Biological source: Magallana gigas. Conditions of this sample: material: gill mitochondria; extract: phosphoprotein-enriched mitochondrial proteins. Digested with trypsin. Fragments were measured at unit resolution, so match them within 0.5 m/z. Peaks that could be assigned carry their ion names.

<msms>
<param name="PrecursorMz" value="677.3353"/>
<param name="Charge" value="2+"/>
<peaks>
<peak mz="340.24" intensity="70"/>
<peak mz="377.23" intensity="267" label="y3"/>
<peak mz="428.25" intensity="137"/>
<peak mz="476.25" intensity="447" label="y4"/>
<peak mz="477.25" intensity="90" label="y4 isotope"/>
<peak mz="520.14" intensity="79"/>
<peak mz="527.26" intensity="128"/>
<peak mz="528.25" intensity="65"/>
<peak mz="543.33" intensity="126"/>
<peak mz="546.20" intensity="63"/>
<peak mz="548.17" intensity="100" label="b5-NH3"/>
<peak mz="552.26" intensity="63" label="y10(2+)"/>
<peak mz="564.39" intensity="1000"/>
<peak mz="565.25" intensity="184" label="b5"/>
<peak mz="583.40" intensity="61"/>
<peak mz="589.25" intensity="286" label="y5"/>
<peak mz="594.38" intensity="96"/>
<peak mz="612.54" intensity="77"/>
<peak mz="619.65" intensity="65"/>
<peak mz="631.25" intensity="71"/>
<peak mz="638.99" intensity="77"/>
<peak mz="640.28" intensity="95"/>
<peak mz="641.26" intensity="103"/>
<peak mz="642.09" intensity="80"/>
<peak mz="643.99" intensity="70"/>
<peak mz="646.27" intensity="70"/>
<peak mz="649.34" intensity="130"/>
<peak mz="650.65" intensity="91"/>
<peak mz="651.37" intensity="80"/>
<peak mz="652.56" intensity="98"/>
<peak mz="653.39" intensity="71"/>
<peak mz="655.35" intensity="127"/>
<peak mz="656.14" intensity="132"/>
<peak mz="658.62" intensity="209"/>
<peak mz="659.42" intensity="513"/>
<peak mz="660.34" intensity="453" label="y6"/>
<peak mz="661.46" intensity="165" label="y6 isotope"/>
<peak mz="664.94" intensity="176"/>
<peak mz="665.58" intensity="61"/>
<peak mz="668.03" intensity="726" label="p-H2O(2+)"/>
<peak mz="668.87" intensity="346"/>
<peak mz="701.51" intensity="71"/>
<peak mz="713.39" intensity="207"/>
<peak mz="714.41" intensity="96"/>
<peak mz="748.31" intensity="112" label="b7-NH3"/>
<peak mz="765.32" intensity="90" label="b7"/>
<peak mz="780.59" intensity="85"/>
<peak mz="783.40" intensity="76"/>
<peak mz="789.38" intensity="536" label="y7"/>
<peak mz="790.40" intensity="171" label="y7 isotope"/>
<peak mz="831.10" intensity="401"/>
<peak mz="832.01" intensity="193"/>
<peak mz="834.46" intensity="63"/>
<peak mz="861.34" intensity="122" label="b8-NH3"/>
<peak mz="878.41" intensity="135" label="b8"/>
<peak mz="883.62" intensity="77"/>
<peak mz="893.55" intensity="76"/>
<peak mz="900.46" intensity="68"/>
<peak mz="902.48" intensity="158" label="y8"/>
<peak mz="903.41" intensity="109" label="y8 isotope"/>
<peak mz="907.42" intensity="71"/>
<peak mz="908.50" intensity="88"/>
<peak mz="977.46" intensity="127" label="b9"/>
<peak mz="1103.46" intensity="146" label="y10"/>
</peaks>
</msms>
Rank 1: YSSNLEAIVSDR
Match confidence: 99%
Mods: none; Elemental formula: C57H92N16O22; Monoisotopic mass: 1352.6572 Da; Precursor mass error: -0.9 ppm; Matched intensity: 42%; Bond coverage: 7 of 11; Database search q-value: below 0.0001; Measured neutral mass: 1352.656 Da